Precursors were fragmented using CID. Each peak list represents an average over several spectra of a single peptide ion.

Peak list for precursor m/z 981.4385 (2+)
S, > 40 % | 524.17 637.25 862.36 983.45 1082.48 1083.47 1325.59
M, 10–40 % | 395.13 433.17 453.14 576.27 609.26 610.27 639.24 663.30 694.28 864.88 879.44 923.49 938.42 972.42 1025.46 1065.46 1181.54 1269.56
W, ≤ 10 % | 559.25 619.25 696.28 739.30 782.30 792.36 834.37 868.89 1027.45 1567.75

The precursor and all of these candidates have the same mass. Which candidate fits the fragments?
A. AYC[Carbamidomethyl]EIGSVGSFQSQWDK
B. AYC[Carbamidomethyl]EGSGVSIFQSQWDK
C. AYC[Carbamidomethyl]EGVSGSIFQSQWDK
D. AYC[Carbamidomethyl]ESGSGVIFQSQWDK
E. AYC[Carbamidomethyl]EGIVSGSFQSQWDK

A fits best.

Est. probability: 0.99
Fragment assignments: 576.27 = y4; 663.30 = y5; 938.42 = y7; 1025.46 = y8; 1082.48 = y9; 1181.54 = y10; 1325.59 = y12; 395.13 = b3; 524.17 = b4; 637.25 = b5; 694.28 = b6; 559.25 = y4-NH3; 1065.46 = y9-NH3; 619.25 = b5-H2O; 862.36 = b8-H2O; 609.26 = a5; 972.42 = prec-H2O^2+; 453.14 = int. YC[Carbamidomethyl]E; 1083.47 = y9 iso1